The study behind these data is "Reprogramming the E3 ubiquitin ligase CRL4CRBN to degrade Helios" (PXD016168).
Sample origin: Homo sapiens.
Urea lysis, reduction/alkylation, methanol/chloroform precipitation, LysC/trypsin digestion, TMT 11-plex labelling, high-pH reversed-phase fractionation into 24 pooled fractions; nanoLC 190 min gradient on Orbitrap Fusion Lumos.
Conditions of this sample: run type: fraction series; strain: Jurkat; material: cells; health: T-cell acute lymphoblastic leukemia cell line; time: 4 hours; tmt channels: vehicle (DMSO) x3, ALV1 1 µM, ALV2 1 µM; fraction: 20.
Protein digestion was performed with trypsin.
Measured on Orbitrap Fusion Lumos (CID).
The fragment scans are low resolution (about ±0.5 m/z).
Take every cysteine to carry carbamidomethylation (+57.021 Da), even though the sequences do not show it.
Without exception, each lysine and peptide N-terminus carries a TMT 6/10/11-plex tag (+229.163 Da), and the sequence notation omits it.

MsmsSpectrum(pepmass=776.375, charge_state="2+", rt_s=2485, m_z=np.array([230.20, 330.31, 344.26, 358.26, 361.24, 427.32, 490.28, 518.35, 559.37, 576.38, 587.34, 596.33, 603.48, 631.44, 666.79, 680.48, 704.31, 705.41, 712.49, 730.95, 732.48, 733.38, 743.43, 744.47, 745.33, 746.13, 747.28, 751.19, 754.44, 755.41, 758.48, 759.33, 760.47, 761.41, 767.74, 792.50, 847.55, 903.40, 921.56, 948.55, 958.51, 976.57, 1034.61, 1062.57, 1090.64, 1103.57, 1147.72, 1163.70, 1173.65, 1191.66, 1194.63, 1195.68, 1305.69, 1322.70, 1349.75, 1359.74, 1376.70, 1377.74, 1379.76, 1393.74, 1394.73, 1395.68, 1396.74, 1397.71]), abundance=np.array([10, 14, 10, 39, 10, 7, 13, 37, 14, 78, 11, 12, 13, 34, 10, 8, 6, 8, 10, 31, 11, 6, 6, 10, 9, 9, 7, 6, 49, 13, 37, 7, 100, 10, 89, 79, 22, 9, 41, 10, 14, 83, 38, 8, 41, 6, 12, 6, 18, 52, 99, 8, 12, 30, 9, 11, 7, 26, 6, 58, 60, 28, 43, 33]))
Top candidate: QCIESENTWR, 0.99
PTMs: only the fixed ones
Molecular formula: C62[13C]4H103N18[15N]O22S
Theoretical neutral mass: 1550.7350 Da
From protein: E3 ubiquitin-protein ligase HECTD1 (HECTD1, Q9ULT8)
Protein positions: 877-886
Organism: Homo sapiens
Order taken from the database: none
Assignments: 330.31 a1 | 344.26 y2-NH3 or y5-H2O(2+) | 358.26 b1 | 361.24 y2 | 490.28 a2 | 518.35 b2 | 559.37 y4-NH3 | 576.38 y4 | 603.48 a3 | 631.44 b3 | 705.41 y5 | 732.48 a4 | 743.43 b4-NH3 | 760.47 b4 | 761.41 b4 iso1 | 767.74 precursor-H2O(2+) | 792.50 y6 | 847.55 b5 | 903.40 y7-H2O | 921.56 y7 | 948.55 a6 | 958.51 b6-H2O | 976.57 b6 | 1034.61 y8 | 1062.57 a7 | 1090.64 b7 | 1163.70 a8 | 1173.65 b8-H2O | 1191.66 b8 | 1194.63 y9 | 1195.68 y9 iso1 | 1349.75 a9 | 1359.74 b9-H2O | 1377.74 b9